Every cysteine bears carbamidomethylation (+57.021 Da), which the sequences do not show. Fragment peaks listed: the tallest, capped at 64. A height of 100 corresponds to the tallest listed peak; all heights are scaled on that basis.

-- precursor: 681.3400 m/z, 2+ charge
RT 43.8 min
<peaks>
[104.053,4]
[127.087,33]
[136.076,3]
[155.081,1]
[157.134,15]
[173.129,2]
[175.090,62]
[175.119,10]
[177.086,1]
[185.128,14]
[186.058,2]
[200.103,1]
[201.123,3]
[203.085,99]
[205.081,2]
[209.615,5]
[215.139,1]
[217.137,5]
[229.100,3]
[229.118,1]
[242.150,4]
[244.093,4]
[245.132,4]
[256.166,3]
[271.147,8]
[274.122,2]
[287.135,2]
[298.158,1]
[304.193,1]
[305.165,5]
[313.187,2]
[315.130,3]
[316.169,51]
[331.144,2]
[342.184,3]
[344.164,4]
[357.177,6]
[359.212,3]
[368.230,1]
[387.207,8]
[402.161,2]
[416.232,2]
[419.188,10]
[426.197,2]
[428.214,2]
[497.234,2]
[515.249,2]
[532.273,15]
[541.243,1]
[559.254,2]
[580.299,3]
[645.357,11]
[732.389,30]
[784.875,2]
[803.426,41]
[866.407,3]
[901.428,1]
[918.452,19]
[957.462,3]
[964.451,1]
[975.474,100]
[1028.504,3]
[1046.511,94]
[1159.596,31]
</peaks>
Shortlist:
1) AMIDPSTADITAR: strong, 85%
Modifications: none
Chemical formula: C56H96N16O21S
Calculated mass: 1360.6657 Da
Mass error: -0.2 ppm
Bond coverage: 3 of 12
Taxon: Synechocystis sp.
Order not fixed by the main ion series: A1-M2, D4-A12
Fragment assignments: 104.053 -> Imm-M, 175.090 -> a2, 175.119 -> y1, 201.123 -> internal ID-CO, 203.085 -> b2, 215.139 -> internal IT, 217.137 -> internal MI-CO, 229.118 -> internal ID, 245.132 -> internal MI, 298.158 -> b3-H2O, 316.169 -> b3, 357.177 -> internal PSTA, 515.249 -> y10-NH3 2+, 580.299 -> y11 2+, 1028.504 -> y10-H2O, 1046.511 -> y10, 1159.596 -> y11

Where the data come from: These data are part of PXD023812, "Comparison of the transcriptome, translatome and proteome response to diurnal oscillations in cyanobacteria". Sample: Synechocystis sp. PCC 6803 substr. GT-I. Sample details: strain: PCC 6803 substrain GT-I; material: cells; medium: BG-11; setting: turbidostat photobioreactor, artificial day-night light regime, 7% CO2. Digestion was done with trypsin. Fragmentation: HCD; instrument: Q Exactive HF.